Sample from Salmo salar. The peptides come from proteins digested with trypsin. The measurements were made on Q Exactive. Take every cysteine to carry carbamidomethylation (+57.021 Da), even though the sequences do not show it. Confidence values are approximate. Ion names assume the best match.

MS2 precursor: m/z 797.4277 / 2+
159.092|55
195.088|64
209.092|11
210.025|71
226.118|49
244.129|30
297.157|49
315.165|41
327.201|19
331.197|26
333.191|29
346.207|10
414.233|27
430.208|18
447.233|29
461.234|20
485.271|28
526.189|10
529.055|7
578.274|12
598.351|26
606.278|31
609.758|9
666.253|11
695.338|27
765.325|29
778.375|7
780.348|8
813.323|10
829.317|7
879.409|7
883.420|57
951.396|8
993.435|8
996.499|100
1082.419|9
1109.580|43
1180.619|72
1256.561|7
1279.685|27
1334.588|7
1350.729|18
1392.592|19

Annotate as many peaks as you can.
y3+ +QAK	346.207
y4+ +D	461.234
y6+ +SF	695.338
y8+ +ST	883.420
y9+ +L	996.499
y10+ +I	1109.580
y11+ +A	1180.619
y12+ +V	1279.685
y13+ +A	1350.729
b2+ +DK	244.129
b3+ +A	315.165
b4+ +V	414.233
b5+ +A	485.271
b6+ +I	598.351
y7-H2O+	778.375
b2-H2O+	226.118
b3-H2O+	297.157

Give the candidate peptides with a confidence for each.
DKAVAILSTSFDQAK - 99%
Probably mixed in: HGTDDGM[Oxidation]VWMNWK (2+), giving b2+ 195.088, y2+ 333.191, y3+ 447.233, b5+ 526.189, y4+ 578.274, b8+ 829.317